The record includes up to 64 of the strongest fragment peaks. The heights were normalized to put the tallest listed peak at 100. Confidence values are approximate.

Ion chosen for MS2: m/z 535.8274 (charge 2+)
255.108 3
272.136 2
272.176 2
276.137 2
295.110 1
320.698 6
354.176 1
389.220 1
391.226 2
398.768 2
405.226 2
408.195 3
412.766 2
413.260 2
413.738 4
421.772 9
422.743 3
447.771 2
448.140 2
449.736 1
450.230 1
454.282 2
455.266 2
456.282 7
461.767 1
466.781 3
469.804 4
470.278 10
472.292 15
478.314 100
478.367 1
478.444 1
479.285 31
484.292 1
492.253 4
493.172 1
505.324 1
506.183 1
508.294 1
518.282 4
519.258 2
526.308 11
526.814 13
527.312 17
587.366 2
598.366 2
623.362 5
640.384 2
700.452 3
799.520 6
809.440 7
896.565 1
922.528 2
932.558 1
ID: DRVIRWIL
Probability correct: 0.99
Molecular formula: C50H83N15O11; Precursor error: +0.6 ppm; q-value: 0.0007; Protein: Liprin-alpha-1 (PPFIA1, Q13136); Location: 1054-1061; Protein's organism: Homo sapiens
Marked peaks: 587.37 = y4 | 700.45 = y5 | 799.52 = y6 | 478.31 = y7++ | 272.14 = b2 | 484.29 = b4 | 640.38 = b5 | 320.70 = b5++ | 413.74 = b6++ | 470.28 = b7++ | 469.80 = y7-NH3++ | 255.11 = b2-NH3 | 354.18 = b3-NH3 | 623.36 = b5-NH3 | 809.44 = b6-NH3 | 405.23 = b6-NH3++ | 922.53 = b7-NH3 | 461.77 = b7-NH3++ | 527.31 = p-NH3++

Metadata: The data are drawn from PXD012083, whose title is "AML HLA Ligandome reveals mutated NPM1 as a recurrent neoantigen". The sample originates from Homo sapiens. The sample: material: peripheral blood mononuclear cells; clinical group: acute myeloid leukemia; extract: HLA-bound peptides (immunoprecipitation). The spectra come from peptides that were not subjected to protease digestion. The experiment used CID for fragmentation.